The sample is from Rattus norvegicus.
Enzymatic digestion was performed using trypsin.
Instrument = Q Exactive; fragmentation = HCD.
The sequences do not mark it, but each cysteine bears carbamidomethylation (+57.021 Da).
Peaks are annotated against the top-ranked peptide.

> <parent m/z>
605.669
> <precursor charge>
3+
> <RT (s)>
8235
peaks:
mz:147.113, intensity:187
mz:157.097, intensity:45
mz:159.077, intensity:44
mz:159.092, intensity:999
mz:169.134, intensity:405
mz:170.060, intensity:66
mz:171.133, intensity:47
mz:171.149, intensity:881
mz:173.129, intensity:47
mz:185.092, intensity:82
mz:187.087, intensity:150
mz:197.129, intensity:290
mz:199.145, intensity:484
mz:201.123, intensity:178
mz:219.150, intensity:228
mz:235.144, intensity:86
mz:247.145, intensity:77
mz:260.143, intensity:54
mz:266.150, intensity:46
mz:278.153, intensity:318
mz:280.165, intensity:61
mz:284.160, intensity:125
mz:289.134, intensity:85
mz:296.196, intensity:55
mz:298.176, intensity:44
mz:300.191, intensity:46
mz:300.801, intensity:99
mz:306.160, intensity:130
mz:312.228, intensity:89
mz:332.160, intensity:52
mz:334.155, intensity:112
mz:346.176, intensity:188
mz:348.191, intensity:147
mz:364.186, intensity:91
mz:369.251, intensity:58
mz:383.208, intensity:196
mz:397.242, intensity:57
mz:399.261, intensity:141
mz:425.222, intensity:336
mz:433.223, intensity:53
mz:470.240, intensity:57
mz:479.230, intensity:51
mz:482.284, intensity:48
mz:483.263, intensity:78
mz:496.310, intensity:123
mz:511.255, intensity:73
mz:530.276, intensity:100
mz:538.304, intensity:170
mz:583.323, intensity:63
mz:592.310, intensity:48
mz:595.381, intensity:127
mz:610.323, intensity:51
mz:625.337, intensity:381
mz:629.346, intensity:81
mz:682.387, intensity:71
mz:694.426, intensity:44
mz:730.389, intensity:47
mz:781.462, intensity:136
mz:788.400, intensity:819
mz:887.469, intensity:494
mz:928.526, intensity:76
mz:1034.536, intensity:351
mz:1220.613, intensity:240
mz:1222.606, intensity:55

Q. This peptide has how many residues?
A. Number of residues: 15.

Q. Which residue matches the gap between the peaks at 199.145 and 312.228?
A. Observed 113.083, residue mass 113.084, matched to leucine or isoleucine (L/I).

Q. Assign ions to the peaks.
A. 147.113 y1 | 157.097 SP-CO internal | 159.092 imm. W | 169.134 PV-CO internal | 171.149 a2 | 173.129 LS-CO internal | 185.092 SP internal | 197.129 PV internal | 199.145 b2 | 201.123 LS internal | 219.150 FV-CO internal | 247.145 FV internal | 260.143 y2-H2O | 266.150 SPV-H2O internal | 278.153 y2 | 280.165 LSP-H2O internal | 284.160 SPV internal | 298.176 LSP internal | 300.191 VLS internal | 306.160 WF-CO internal | 312.228 b3 | 334.155 WF internal | 346.176 YSL-H2O internal | 348.191 SLF internal | 364.186 YSL internal | 383.208 PVW internal | 397.242 VLSP internal | 399.261 b4 | 425.222 y3 | 433.223 VWF internal | 470.240 SPVW internal | 479.230 SLFM internal | 496.310 b5 | 511.255 YSLF internal | 530.276 PVWF internal | 538.304 y4 | 595.381 b6 | 625.337 y5 | 629.346 PVWFV internal | 781.462 b7 | 788.400 y6 | 887.469 y7 | 928.526 b8 | 1034.536 y8 | 1220.613 y9

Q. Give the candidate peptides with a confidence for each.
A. VVLSPVWFVYSLFMK - 99%